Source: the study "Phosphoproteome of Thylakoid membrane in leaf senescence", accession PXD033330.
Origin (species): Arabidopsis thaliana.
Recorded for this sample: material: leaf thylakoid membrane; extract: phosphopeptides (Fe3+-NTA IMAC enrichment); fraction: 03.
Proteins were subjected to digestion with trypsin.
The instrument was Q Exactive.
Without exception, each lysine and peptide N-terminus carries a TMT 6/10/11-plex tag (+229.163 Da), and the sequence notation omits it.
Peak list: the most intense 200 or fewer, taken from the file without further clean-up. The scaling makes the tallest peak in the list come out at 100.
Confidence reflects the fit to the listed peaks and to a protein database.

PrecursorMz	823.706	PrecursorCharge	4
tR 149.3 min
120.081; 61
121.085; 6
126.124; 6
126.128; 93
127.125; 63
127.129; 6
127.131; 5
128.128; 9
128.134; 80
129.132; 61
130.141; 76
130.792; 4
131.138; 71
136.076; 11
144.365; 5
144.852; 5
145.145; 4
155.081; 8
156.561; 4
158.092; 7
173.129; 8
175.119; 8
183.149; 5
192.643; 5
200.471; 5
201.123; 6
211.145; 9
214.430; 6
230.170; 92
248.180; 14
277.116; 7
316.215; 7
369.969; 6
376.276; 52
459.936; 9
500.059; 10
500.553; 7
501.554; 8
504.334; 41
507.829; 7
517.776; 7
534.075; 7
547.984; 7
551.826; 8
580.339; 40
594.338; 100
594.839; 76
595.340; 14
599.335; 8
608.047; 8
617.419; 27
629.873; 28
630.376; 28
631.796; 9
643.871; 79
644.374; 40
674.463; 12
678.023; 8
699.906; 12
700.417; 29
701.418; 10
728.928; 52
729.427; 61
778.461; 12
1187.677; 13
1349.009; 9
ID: SKPETGEVIGVFESLQPSDTDLGAK
ID confidence: highly likely
Modifications: only the fixed ones
Molecular formula: C137[13C]12H242N31[15N]3O48
Explained intensity: 78%
Bonds covered: 9 of 24
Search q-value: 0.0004
Order taken from the database: S1-K2, P3-E7, F12-D21, G23-A24
Annotation:
594.338  b7++
126.128  reporter
230.170  tag ion
128.134  reporter
643.871  b8++
594.839  b7++ isotope
130.141  reporter
131.138  reporter
127.125  reporter
129.132  reporter
729.427  b10++ isotope
120.081  immonium F
376.276  y1+
728.928  b10++
504.334  y3+
644.374  b8++ isotope
700.417  b9++
617.419  y4+
595.340  b7++ 2nd isotope
1187.677  b7+
674.463  b2+
778.461  b11++
128.128  reporter
173.129  internal SL-CO
121.085  immonium F isotope
201.123  internal SL
126.124  reporter
127.129  reporter
127.131  reporter